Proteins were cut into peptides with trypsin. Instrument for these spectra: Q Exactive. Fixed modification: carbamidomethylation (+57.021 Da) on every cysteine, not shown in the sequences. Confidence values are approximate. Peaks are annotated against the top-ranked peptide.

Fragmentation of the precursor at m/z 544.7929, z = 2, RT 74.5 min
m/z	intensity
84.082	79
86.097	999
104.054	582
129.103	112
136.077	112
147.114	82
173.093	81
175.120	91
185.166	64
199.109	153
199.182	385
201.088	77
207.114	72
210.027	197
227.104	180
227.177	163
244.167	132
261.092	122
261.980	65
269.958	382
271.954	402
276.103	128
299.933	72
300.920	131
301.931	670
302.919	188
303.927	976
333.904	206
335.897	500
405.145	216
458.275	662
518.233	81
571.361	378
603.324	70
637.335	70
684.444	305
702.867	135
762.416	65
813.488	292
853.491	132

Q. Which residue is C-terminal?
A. R (arginine).

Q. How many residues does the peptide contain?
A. A total of 10 residues.

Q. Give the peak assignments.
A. 175.120 y1 +R | 458.275 y4 +PVS | 571.361 y5 +I | 684.444 y6 +I | 813.488 y7 +E | 276.103 b3 +SGM | 405.145 b4 +E | 518.233 b5 +I | 86.097 immonium L/I | 104.054 immonium M

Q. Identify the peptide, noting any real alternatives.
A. SGMEIIPVSR
Confidence: confident